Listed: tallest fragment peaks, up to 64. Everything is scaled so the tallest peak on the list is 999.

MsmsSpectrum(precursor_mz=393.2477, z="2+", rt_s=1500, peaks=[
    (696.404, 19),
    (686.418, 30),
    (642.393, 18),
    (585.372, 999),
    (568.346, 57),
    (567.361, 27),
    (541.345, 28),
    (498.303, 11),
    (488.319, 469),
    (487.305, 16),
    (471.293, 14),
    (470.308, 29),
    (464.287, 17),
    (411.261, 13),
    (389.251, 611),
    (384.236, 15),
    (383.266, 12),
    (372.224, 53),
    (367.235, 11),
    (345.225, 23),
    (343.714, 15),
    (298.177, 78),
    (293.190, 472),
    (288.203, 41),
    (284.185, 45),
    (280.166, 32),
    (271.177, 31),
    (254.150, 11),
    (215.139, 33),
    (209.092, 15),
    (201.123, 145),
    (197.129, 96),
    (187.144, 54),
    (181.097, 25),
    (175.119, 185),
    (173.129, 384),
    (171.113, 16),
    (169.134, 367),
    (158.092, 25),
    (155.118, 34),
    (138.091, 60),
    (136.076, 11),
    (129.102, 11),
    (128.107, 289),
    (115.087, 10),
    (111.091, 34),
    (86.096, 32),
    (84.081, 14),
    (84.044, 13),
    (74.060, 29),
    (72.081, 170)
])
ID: VTPVTIR, very high
Chemical formula: C35H64N10O10 | Theoretical neutral mass: 784.4807 Da | Precursor mass error: +0.2 ppm | Share of listed intensity explained: 86% | Protein's organism: Pisum sativum | Neutral mass: 784.481 Da | Order not shown by the fragments: none
Peak annotations: 72.081 -> V immonium, 74.060 -> T immonium, 86.096 -> L/I immonium, 158.092 -> y1-17, 169.134 -> int(PV-28), 173.129 -> a2, 175.119 -> y1, 187.144 -> int(TI-28), 197.129 -> int(PV), 201.123 -> b2, 215.139 -> int(TI), 271.177 -> y2-17, 280.166 -> b3-18, 284.185 -> y5-18^2+, 288.203 -> y2, 293.190 -> y5^2+, 298.177 -> b3, 343.714 -> y6^2+, 372.224 -> y3-17, 389.251 -> y3, 411.261 -> int(PVTI), 470.308 -> y4-18, 471.293 -> y4-17, 488.319 -> y4, 567.361 -> y5-18, 568.346 -> y5-17, 585.372 -> y5, 686.418 -> y6

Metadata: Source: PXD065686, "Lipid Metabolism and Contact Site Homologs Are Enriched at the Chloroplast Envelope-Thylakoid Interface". The sample under study is from Lathyrus oleraceus. Experimental condition: material: chloroplast membrane fraction; extract: sucrose gradient membrane fraction, in-gel tryptic digest. The proteins were cleaved with trypsin. Note that the instrument was Orbitrap Eclipse.